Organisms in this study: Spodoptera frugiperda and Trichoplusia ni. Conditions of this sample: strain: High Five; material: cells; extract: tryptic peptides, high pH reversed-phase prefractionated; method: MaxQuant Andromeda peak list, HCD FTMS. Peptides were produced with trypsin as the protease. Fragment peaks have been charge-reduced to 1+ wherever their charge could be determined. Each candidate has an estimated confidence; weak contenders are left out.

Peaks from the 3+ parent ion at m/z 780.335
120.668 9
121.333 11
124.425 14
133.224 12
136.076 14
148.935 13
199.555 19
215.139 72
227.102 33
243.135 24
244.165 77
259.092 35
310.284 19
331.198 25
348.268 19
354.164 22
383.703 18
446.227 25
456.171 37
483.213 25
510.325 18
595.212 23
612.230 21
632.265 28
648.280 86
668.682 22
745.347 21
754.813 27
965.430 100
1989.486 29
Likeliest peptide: EIEEMLSPENDSSVMSDDSPK [90%]
Mods: none | Molecular formula: C94H151N23O42S2 | Calculated mass: 2337.9828 Da | Protein's organism: Trichoplusia ni
What each peak is: a2 at 215.139, int(PE) at 227.102, b2 at 243.135, y2 at 244.165, int(EE) at 259.092, y3 at 331.198, b3-18 at 354.164, y4 at 446.227, int(PEND) at 456.171, y9^2 at 483.213, b5 at 632.265, y6 at 648.280, b6 at 745.347, y9 at 965.430